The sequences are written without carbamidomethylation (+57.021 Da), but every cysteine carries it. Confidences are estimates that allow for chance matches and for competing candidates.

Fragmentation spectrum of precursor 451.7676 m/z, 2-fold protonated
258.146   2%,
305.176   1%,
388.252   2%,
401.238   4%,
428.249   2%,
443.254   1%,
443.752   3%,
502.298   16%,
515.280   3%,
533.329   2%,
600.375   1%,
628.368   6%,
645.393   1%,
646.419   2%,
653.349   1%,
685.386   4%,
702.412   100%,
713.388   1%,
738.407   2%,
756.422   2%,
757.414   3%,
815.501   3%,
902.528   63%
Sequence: SIK(+72.02)NIQK
Confidence: 75%
Observed mass: 901.521 Da
Assignments: {"y5+": 702.41, "precursor+": 902.53, "y4+": 502.30, "b5+": 628.37, "b3+": 401.24, "y5-NH3+": 685.39, "y6+": 815.50, "b4+": 515.28, "b6-H2O+": 738.41, "b6+": 756.42, "b4++": 258.15, "int. IK(+72.02)N": 428.25, "y3+": 388.25, "precursor-NH3++": 443.25}

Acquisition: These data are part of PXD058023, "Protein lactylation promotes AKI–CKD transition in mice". Species: Mus musculus. Kidney tissue ground in liquid nitrogen and lysed in 8 M urea with deacetylase inhibitors (NAM, TSA). Proteins reduced with DTT, alkylated with iodoacetamide and digested with trypsin. Lactyl-lysine peptides enriched, analysed by LC-MS/MS on a timsTOF Pro. Conditions of this sample: material: kidney. Digestion protease: trypsin. Instrument used: timsTOF Pro. Fragments with a clear isotope pattern were recalculated as singly charged ions.